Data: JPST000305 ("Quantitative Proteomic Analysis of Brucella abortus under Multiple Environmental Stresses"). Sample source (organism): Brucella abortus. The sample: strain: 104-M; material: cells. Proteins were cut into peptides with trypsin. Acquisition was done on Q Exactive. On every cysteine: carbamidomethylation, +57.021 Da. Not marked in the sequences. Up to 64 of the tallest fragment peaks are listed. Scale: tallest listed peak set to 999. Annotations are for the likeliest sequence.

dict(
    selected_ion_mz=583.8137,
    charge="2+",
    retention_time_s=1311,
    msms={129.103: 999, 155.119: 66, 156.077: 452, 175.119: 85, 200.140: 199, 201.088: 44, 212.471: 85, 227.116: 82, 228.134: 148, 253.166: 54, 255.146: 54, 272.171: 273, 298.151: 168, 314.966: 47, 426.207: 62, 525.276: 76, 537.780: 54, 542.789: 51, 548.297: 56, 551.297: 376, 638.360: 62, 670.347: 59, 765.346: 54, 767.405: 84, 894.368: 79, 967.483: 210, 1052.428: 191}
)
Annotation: y1 = 156.077 | y9 = 967.483 | b2 = 200.140 | y3 = 298.151 | y7 = 767.405 | y2 = 227.116 | y5 = 525.276 | y6 = 638.360 | y4 = 426.207 | y10²⁺ = 548.297 | b3-H2O = 253.166
Sequence: AKAEELVQAAH (99%)
Mods: none | Molecular formula: C50H83N15O17 | Monoisotopic mass: 1165.6091 Da | Mass error: +3.2 ppm | Bonds covered: 9 of 10 | Organism: Brucella abortus | Observed mass: 1165.613 Da | Cleavage: one end was not made by the enzyme | Order not fixed by the main ion series: A3-E4